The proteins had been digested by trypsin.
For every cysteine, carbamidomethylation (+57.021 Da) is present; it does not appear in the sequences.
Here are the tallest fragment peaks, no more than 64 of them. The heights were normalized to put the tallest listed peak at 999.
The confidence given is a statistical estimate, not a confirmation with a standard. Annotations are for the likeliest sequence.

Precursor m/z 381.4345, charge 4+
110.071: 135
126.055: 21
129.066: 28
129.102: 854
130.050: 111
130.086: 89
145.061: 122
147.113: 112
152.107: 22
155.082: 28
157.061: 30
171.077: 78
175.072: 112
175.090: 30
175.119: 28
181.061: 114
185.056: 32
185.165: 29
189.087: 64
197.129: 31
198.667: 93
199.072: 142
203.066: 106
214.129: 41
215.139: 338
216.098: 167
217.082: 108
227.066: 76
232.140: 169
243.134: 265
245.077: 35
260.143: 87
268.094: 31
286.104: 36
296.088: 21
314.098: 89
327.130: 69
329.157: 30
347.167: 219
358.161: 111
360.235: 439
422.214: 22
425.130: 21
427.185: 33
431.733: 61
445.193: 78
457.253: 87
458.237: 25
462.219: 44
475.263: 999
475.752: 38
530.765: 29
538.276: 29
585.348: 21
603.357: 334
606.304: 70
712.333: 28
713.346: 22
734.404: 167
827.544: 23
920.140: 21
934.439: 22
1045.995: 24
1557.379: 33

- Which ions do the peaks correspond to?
  y(1) 147.113 | y(3) 360.235 | y(4) 475.263 | y(5) 603.357 | y(6) 734.404 | y(8)^2 431.733 | b(2) 243.134 | b(3) 358.161 | b(4) 445.193 | y(1)-H2O 129.102 | y(1)-NH3 130.086 | y(4)-H2O 457.253 | y(4)-NH3 458.237 | y(10)-H2O^2 530.765 | b(4)-H2O 427.185 | a(2) 215.139 | GA internal 129.066 | SG internal 145.061 | DS-CO internal 175.072 | DS-H2O internal 185.056 | SE-CO internal 189.087 | SE-H2O internal 199.072 | DS internal 203.066 | GR internal 214.129 | SGA internal 216.098 | SE internal 217.082 | ED-H2O internal 227.066 | ED internal 245.077 | MK internal 260.143 | N(+0.98)GR internal 329.157

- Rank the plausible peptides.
  #1 LEDSESGAMKN(+0.98)GRK - 0.98